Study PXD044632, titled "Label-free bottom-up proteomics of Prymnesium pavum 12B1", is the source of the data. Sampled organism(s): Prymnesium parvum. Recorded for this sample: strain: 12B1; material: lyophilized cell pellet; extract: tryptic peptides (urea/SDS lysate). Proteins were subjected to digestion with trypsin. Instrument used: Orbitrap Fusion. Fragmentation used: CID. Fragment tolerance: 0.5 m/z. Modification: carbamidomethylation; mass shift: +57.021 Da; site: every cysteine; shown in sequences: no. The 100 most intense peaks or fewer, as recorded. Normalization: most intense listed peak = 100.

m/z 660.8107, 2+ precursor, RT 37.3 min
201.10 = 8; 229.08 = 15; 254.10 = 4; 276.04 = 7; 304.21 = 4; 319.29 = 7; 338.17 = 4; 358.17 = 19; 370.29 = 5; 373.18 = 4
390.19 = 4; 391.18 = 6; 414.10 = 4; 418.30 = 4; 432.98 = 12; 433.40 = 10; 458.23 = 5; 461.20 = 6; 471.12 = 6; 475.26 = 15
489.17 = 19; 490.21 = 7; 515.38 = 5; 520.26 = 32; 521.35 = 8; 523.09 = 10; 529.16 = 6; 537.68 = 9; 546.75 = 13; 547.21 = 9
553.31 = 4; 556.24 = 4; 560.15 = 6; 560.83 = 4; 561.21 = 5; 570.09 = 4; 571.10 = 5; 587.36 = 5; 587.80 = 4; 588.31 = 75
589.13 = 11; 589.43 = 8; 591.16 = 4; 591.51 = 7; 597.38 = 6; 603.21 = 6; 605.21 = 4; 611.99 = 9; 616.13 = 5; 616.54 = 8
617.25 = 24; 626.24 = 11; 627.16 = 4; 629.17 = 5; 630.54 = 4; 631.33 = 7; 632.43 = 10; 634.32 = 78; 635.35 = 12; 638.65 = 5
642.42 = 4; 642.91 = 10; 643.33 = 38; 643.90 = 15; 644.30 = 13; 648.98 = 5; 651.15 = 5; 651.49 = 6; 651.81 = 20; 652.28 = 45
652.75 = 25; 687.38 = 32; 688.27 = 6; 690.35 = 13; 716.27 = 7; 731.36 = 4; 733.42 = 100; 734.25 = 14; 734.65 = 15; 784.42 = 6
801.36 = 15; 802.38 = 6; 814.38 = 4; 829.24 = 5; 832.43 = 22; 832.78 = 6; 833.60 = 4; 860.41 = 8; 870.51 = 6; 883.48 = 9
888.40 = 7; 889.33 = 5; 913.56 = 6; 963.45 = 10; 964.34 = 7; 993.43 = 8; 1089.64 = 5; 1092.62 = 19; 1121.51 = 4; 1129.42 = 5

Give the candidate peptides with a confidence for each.
VEEMVVNSNSGR
Assignment confidence: 0.99

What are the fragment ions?
| m/z | ion |
|---|---|
| 201.10 | a_2 |
| 229.08 | b_2 |
| 319.29 | y_3 |
| 358.17 | b_3 |
| 461.20 | a_4 |
| 471.12 | b_4-H2O |
| 489.17 | b_4 |
| 490.21 | b_4 13C |
| 520.26 | y_5 |
| 521.35 | y_5 13C |
| 546.75 | y_10^2+ |
| 588.31 | b_5 |
| 589.13 | b_5 13C |
| 617.25 | y_6-NH3 |
| 634.32 | y_6 |
| 635.35 | y_6 13C |
| 652.28 | p-H2O^2+ |
| 687.38 | b_6 |
| 688.27 | b_6 13C |
| 733.42 | y_7 |
| 734.25 | y_7 13C |
| 784.42 | b_7-NH3 |
| 801.36 | b_7 |
| 802.38 | b_7 13C |
| 814.38 | y_8-H2O |
| 832.43 | y_8 |
| 860.41 | a_8 |
| 870.51 | b_8-H2O |
| 888.40 | b_8 |
| 889.33 | b_8 13C |
| 963.45 | y_9 |
| 964.34 | y_9 13C |
| 1089.64 | b_10 |
| 1092.62 | y_10 |
| 1129.42 | b_11-NH3 |